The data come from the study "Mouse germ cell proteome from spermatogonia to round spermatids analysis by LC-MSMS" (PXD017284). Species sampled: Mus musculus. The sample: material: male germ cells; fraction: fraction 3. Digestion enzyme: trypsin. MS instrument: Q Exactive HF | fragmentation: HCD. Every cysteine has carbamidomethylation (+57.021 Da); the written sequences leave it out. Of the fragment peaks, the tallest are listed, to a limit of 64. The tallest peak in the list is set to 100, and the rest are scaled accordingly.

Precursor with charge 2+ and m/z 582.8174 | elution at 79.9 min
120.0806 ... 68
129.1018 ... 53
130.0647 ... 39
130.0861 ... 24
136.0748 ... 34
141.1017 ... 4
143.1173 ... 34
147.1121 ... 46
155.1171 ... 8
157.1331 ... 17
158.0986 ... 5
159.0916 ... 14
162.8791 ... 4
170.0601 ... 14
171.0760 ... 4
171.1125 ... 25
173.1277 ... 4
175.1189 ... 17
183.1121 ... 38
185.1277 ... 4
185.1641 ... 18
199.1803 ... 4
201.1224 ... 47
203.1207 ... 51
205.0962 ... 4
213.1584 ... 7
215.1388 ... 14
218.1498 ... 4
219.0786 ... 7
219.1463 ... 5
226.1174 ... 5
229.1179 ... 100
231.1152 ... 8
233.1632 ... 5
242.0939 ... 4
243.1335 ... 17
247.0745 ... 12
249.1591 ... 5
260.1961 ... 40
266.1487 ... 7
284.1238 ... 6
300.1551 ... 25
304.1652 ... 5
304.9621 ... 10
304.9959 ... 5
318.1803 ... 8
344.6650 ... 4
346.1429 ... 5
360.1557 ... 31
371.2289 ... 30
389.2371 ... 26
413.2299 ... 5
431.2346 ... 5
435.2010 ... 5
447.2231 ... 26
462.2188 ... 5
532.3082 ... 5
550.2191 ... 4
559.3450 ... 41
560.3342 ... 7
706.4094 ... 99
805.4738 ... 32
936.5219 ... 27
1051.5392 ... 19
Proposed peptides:
  LDMVFGIELK (confident)
Molecular formula: C54H89N11O15S
Backbone bonds with an ion: 8 of 9
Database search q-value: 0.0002
Source protein: MCG1035416 (mCG_1035416, A0ABJ3HKR0)
Protein's organism: Mus musculus
Observed mass: 1163.620 Da
Peak labels:
immonium F 120.0806
y1-H2O 129.1018
y1-NH3 130.0861
int GI-CO 143.1173
y1 147.1121
int GI 171.1125
a2 201.1224
int MV-CO 203.1207
int FG 205.0962
int IE-CO 215.1388
int DM-CO 219.0786
b2 229.1179
int MV 231.1152
int IE 243.1335
int DM 247.0745
y2 260.1961
int GIE 300.1551
int VFG 304.1652
int FGI 318.1803
int DMV 346.1429
b3 360.1557
y3-H2O 371.2289
y3 389.2371
int MVFG 435.2010
int FGIE 447.2231
y5 559.3450
y6 706.4094
y7 805.4738
y8 936.5219
y9 1051.5392